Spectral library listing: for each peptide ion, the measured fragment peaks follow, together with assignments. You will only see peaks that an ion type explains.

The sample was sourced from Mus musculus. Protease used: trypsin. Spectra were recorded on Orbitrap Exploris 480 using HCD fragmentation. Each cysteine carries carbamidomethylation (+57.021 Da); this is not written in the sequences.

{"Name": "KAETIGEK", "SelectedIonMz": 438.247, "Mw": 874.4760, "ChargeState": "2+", "peakList": [[129.10,999,"y1-H2O"],[130.09,306,"y1-NH3"],[147.11,297,"y1"],[182.13,33,"b2-H2O"],[183.11,92,"b2-NH3"],[200.14,44,"b2"],[201.09,54,"int AE"],[203.10,31,"int ET-CO"],[231.10,33,"int ET"],[258.14,102,"y2-H2O"],[276.15,70,"y2"],[284.12,44,"int AET-H2O"],[302.13,120,"int AET"],[311.17,42,"b3-H2O"],[312.15,39,"b3-NH3"],[329.18,49,"b3"],[333.18,347,"y3"],[429.73,283,"parent-NH3++"],[446.26,126,"y4"],[547.31,232,"y5"],[600.33,78,"b6"],[658.34,77,"y6-H2O"],[676.35,308,"y6"],[729.38,101,"b7"],[747.39,853,"y7"]]}
ID confidence: 90%

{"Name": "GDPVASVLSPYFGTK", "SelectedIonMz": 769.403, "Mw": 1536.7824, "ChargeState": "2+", "peakList": [[120.08,897,"immonium F"],[129.10,724,"y1-H2O"],[130.09,277,"y1-NH3"],[136.08,999,"immonium Y"],[143.12,144,"int VA-CO"],[147.11,424,"y1"],[169.13,993,"int PV-CO"],[171.11,124,"int VA"],[173.13,146,"int LS-CO"],[185.09,119,"int SP"],[197.13,633,"int PV"],[201.12,260,"int LS"],[213.09,153,"int DP"],[233.13,134,"int PY-CO"],[240.13,148,"int VAS-H2O"],[258.15,109,"int VAS"],[261.12,182,"int PY"],[268.17,333,"int PVA"],[270.11,406,"b3"],[305.18,188,"y3"],[355.20,113,"int PVAS"],[369.18,147,"b4"],[440.21,264,"b5"],[452.25,390,"y4"],[527.24,118,"b6"],[712.37,889,"y6"],[799.40,648,"y7"],[912.48,612,"y8"],[1011.55,190,"y9"],[1098.58,519,"y10"],[1151.60,120,"y11-H2O"],[1169.62,562,"y11"]]}
ID confidence: 90%

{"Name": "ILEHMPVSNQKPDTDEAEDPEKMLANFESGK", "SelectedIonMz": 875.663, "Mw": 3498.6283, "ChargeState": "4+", "peakList": [[110.07,222,"immonium H"],[120.08,104,"immonium F"],[129.10,999,"y1-H2O"],[130.09,65,"y1-NH3"],[147.11,124,"y1"],[199.18,215,"a2"],[204.13,135,"y2"],[213.09,55,"int PD"],[227.10,114,"int PE"],[227.18,125,"b2"],[267.11,163,"int EH"],[269.11,127,"int HM"],[291.17,285,"y3"],[355.20,86,"int PEK"],[380.19,75,"int LEH"],[398.15,129,"int EHM"],[420.21,103,"y4"],[429.16,81,"int PDTD"],[493.28,239,"b4"],[511.24,87,"int LEHM"],[526.26,77,"int PVSNQ"],[562.79,103,"y10++"],[567.28,75,"y5"],[596.32,116,"a5"],[624.32,469,"b5"],[654.36,119,"int PVSNQK"],[675.84,429,"y12++"],[681.32,142,"y6"],[733.35,58,"y13++"],[733.85,61,"y13++ isotope"],[752.36,266,"y7"],[820.44,143,"b7"],[853.41,57,"b15++"],[865.44,259,"y8"],[897.91,78,"y16++"],[959.45,244,"y26+++"],[996.48,293,"y9"],[1003.13,63,"y27+++"],[1003.47,171,"y27+++ isotope"],[1005.95,84,"y18++"],[1021.51,94,"b9"],[1075.50,185,"b19++"],[1102.99,63,"y20-H2O++"],[1112.00,568,"y20++"],[1124.57,114,"y10"],[1149.57,166,"b10"],[1176.04,56,"y21++"],[1277.67,73,"b11"],[1350.67,250,"y12"]]}
ID confidence: 99%